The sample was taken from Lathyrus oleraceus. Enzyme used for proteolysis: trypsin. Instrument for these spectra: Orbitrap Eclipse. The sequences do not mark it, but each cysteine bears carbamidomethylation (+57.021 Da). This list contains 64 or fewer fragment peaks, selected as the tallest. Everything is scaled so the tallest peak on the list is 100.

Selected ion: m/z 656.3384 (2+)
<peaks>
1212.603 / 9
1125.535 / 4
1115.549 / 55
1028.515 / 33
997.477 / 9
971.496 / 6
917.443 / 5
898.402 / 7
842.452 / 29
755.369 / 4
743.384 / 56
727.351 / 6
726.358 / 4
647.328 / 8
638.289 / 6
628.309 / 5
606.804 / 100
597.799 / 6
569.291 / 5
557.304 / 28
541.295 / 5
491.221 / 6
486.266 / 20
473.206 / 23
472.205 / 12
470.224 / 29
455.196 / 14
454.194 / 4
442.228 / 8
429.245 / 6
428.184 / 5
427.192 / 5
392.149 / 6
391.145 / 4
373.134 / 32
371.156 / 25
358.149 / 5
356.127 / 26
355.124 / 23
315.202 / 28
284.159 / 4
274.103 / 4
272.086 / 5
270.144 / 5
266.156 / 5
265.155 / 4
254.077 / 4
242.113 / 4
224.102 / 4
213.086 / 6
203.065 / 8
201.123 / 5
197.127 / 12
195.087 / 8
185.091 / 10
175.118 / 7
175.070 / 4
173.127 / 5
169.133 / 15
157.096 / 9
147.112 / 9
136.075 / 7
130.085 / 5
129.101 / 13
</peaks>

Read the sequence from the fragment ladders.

The precursor is at m/z 656.3384, its charge is 2+, and its neutral mass is 1310.662 Da.

The y ladder begins at 19.018 (water plus a proton) and is read from the C-terminus:
y1 147.112: +128.094 = K
y3 315.202: +168.090 = a gap that may be A + P (this step gives no order)
y4 429.245: +114.043 = N
y5 486.266: +57.021 = G
y6 557.304: +71.038 = A
y7 743.384: +186.080 = W
y8 842.452: +99.068 = V
y9 971.496: +129.044 = E
y10 1028.515: +57.019 = G
y11 1115.549: +87.034 = S
y12 1212.603: +97.054 = P
From the end of the y ladder to the whole peptide (MH+): 99.07 = V

From the N-terminus, the b series, with one proton (1.007) as its origin:
b2 197.127: +196.120 = a gap that may be P + V (this step gives no order)
b3 284.159: +87.032 = S
b ion 470.224: +186.065 = a gap that may be W, or A + D, or E + G (this step gives no order)
b ion 569.291: +99.067 = V
b ion 755.369: +186.078 = W
b ion 997.477: +242.108 = a gap that may be E + L/I, or N + Q (this step gives no order)
Remaining mass between the last b ion and MH+ - H2O: 296.18 = an unresolved gap

Putting the steps together: VPSGEVWAGN<168.090>K. This is not a full sequence.

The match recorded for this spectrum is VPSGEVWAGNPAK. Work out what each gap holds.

PA weighs 168.090, for the gap of 168.090.
Whole peptide: calculated 1310.662 Da, measured 1310.662.

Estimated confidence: very high
What each peak is:
606.804 → y12++
743.384 → y7+
1115.549 → y11+
1028.515 → y10+
842.452 → y8+
470.224 → b5+
315.202 → y3+
557.304 → y6+
371.156 → PSGE internal
486.266 → y5+
169.133 → a2+
129.101 → y1-H2O+
197.127 → b2+
185.091 → PS internal
157.096 → PS-CO internal
147.112 → y1+
997.477 → b10+
1212.603 → y12+
442.228 → a5+
647.328 → precursor-H2O++
597.799 → y12-H2O++
971.496 → y9+
429.245 → y4+
201.123 → y2-NH3+
541.295 → a6+
569.291 → b6+
130.085 → y1-NH3+
726.358 → y7-NH3+
284.159 → b3+
242.113 → PSG internal
224.102 → PSG-H2O internal
755.369 → b7+
274.103 → SGE internal